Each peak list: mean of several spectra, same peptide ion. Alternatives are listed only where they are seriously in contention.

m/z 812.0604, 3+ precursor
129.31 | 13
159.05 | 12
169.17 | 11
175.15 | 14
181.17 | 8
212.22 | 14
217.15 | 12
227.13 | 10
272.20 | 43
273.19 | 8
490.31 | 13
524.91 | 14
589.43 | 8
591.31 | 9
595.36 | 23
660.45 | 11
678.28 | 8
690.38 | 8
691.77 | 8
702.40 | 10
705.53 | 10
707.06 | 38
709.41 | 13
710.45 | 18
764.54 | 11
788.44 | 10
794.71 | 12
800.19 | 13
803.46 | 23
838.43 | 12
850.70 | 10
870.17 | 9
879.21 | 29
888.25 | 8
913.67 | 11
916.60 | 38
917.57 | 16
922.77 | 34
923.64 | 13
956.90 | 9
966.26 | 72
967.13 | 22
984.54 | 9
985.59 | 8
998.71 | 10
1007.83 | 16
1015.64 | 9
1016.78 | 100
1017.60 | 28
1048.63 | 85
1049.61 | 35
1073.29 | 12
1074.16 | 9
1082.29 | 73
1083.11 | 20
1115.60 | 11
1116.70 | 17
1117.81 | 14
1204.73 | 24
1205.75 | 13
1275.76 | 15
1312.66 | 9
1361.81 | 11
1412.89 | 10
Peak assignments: 175.15 [y1 +R]; 595.36 [y4 +EQY]; 710.45 [y5 +D]; 838.43 [y6 +K]; 1048.63 [y8 +PI]; 524.91 [y8++]; 1204.73 [y10 +GV]; 1275.76 [y11 +A]; 1412.89 [y12 +H]; 707.06 [y12++]; 764.54 [y13++ +D]; 800.19 [y14++ +A]; 850.70 [y15++ +T]; 879.21 [y16++ +G]; 922.77 [y17++ +S]; 966.26 [y18++ +S]; 1016.78 [y19++ +T]; 1082.29 [y20++ +M]; 159.05 [b2 +SA]; 272.20 [b3 +I]; 591.31 [b6 +MTS]; 870.17 [y16-H2O++]; 913.67 [y17-H2O++]; 660.45 [b7-H2O]; 678.28 [b7 or y19+++]; 1049.61 [y8 13C]; 1205.75 [y10 13C]
Sequence: SAIMTSSGTADHAGVPIKDEQYR
P(correct): 99%
PTMs: none
Formula: C102H164N30O37S
Matched intensity: 61%
Bonds covered: 17 of 22
Order taken from the database: S1-A2, G14-V15, P16-I17, E20-Y22

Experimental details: Organism(s): Zea mays. Fragment ions were generated by HCD. Fragment tolerance: 0.5 m/z.